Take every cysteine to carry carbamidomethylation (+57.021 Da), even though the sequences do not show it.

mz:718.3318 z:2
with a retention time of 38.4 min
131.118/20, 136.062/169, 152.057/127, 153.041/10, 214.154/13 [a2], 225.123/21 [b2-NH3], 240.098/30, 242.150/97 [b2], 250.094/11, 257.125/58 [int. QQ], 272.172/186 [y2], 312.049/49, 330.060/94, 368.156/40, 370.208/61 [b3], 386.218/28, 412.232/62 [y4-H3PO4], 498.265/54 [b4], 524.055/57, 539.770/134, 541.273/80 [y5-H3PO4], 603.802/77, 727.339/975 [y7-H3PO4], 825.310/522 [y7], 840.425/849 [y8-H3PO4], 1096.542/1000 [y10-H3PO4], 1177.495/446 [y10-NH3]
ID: IQQQLGEEAS[+79.9663]PR (near certain)
Modified residues: phosphorylation on S10
Mass error: -1.0 ppm
Bond coverage: 5 of 11
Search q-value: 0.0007
Species: Mus musculus

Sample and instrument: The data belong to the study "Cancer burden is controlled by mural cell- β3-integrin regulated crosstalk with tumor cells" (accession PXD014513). Source species: Mus musculus. The study asks how beta3-integrin on mural cells (pericytes) controls paracrine crosstalk with tumor cells. Phosphoproteomes were compared between wild-type and beta3-integrin-null pericytes, and between B16F0 melanoma cells treated for 24 hours with conditioned medium from wild-type or beta3-integrin-null pericytes. Recorded for this sample: extract: TiO2 phosphopeptide enrichment. enzyme=trypsin. The instrument used was Q Exactive Plus.